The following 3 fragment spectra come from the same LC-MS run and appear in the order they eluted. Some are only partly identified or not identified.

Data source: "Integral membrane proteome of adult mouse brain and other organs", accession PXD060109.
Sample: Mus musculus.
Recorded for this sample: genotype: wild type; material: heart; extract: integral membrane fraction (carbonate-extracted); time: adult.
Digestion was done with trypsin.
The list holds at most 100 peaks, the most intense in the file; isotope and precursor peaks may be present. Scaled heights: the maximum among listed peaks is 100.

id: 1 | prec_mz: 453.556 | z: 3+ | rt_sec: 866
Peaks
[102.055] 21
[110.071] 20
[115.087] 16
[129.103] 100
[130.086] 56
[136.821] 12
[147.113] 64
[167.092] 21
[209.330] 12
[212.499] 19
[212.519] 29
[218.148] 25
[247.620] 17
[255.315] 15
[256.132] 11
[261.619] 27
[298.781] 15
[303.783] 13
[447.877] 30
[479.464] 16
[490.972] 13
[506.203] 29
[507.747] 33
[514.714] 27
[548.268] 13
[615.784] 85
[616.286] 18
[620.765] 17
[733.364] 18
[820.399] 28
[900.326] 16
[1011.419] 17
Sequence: KSEH(cam)SSEGELAK
Conf.: moderate, 70%
Measured neutral mass: 1357.646 Da
Peak labels: 102.055 immonium E; 110.071 immonium H; 129.103 y1-H2O; 130.086 y1-NH3; 147.113 y1; 218.148 y2; 261.619 b4-NH3^2+; 447.877 p-NH3^3+; 506.203 b9-NH3^2+; 507.747 y9^2+; 514.714 b9^2+; 615.784 y11^2+; 616.286 y11^2+ iso1; 733.364 y7; 820.399 y8; 1011.419 b9-NH3

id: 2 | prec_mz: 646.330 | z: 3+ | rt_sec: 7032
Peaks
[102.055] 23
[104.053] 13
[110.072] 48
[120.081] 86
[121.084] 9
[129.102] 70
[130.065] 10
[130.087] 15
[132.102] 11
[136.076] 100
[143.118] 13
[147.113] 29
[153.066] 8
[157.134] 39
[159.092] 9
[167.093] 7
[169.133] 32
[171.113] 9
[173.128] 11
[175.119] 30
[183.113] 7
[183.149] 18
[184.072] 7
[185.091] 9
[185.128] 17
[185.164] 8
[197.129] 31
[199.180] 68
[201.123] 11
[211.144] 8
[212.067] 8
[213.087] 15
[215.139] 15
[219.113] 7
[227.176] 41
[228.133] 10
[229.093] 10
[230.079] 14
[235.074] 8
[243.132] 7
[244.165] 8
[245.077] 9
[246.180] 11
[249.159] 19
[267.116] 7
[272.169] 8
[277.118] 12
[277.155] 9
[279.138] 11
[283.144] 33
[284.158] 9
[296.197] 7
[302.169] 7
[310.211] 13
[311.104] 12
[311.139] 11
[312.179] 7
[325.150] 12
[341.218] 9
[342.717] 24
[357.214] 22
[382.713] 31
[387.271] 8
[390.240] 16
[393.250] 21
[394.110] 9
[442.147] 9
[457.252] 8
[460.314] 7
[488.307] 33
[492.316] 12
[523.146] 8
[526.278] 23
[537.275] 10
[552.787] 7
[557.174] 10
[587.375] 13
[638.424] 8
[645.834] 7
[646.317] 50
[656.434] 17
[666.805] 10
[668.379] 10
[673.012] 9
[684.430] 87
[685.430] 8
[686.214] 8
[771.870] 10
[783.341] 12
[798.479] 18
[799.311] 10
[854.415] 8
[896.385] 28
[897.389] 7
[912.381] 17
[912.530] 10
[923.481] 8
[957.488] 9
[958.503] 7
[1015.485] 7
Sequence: ILYM(ox)MDEINNPVLT(fo)VK
Conf.: moderate, 70%
Other candidates: ILYMM(ox)DEINNPVLT(fo)VK, very low, 15%
Measured neutral mass: 1935.968 Da
Peak labels, assuming the first: 102.055 immonium E; 104.053 immonium M; 129.102 y1-H2O; 130.087 y1-NH3; 136.076 immonium Y; 147.113 y1; 199.180 a2; 227.176 b2; 246.180 y2; 310.211 internal PVL; 342.717 y6^2+; 357.214 y3-H2O; 390.240 b3; 394.110 internal M(ox)MD; 442.147 internal YM(ox)M; 488.307 y4; 537.275 b4; 557.174 internal YM(ox)MD; 587.375 y5; 684.430 y6; 685.430 y6 iso1; 783.341 b6; 798.479 y7; 912.381 b7; 912.530 y8

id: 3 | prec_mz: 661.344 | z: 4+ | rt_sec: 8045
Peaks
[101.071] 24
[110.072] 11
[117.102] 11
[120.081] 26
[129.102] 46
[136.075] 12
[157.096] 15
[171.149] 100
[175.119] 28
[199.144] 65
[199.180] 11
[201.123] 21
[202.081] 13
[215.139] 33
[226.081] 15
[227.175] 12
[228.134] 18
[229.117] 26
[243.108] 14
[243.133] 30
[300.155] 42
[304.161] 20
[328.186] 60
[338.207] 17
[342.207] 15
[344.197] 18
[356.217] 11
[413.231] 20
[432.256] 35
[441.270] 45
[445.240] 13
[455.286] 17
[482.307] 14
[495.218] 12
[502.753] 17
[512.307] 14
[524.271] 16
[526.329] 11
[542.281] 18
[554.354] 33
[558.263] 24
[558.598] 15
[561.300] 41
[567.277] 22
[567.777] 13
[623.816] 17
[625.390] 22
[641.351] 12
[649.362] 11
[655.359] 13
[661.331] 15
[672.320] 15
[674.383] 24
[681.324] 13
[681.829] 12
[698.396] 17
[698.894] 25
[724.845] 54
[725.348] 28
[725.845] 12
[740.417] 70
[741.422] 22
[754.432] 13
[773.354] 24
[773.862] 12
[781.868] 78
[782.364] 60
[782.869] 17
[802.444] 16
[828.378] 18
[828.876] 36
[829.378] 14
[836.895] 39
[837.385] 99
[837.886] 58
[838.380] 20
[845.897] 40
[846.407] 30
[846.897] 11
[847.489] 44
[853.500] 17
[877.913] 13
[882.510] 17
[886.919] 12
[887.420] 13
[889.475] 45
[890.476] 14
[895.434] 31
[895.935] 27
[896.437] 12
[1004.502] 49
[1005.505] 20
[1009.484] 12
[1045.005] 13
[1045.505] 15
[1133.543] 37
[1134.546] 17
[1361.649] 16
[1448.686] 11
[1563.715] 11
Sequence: VVELLADIVQNSS(fo)LEDSQIEKER
Conf.: high, 85%
Mods: formylation on S13
Theoretical neutral mass: 2641.3447 Da
Species: Mus musculus
Measured neutral mass: 2641.347 Da
Residues whose order the peaks leave open: none
Peak labels: 101.071 immonium Q; 171.149 a2; 175.119 y1; 199.144 b2; 199.180 internal LL-CO; 201.123 internal VE-CO; 202.081 internal NS; 215.139 internal EL-CO; 227.175 internal LL; 228.134 internal VQ; 229.117 internal VE; 243.108 internal QN; 243.133 internal EL; 300.155 internal LAD; 304.161 y2; 328.186 b3; 338.207 internal ELL-H2O; 356.217 internal ELL; 432.256 y3; 441.270 b4; 445.240 y7^2+; 455.286 internal VELL; 502.753 y8^2+; 554.354 b5; 558.263 y9-H2O^2+; 561.300 y4; 567.277 y9^2+; 567.777 y9^2+ iso1; 623.816 y10^2+; 625.390 b6; 672.320 y11-H2O^2+; 674.383 y5; 681.324 y11^2+; 681.829 y11^2+ iso1; 724.845 y12^2+; 725.348 y12^2+ iso1; 725.845 y12^2+ iso2; 740.417 b7; 741.422 b7 iso1; 773.354 y13-NH3^2+; 773.862 y13-NH3^2+ iso1; 781.868 y13^2+; 782.364 y13^2+ iso1; 782.869 y13^2+ iso2; 802.444 y6; 836.895 y14-H2O^2+; 837.385 y14-NH3^2+; 837.886 y14-NH3^2+ iso1; 838.380 y14-NH3^2+ iso2; 845.897 y14^2+; 853.500 b8; 886.919 y15-NH3^2+; 887.420 y15-NH3^2+ iso1; 889.475 y7; 890.476 y7 iso1; 895.434 y15^2+; 895.935 y15^2+ iso1; 896.437 y15^2+ iso2; 1004.502 y8; 1005.505 y8 iso1; 1009.484 y17^2+; 1045.005 y18^2+; 1045.505 y18^2+ iso1; 1133.543 y9; 1134.546 y9 iso1; 1361.649 y11; 1448.686 y12